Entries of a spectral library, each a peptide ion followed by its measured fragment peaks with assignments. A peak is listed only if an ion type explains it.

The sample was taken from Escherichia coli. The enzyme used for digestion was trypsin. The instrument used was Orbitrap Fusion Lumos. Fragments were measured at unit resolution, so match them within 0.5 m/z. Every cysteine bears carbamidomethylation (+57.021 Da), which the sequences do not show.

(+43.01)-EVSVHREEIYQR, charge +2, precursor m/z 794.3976
136.1  8448 (imm. Y)
173.1  10000 (b1)
175.2  8979 (y1)
244.1  2527 (a2)
286.1  3161 (y2-NH3)
303.1  2770 (y2)
331.2  5720 (a3)
341.1  4019 (b3-H2O)
466.2  3482 (y3)
708.3  5085 (y5)
751.3  4001 (b6)
837.3  5869 (y6)
1009.5  2446 (b8)
1299.6  2679 (y10-NH3)
Conf.: 0.90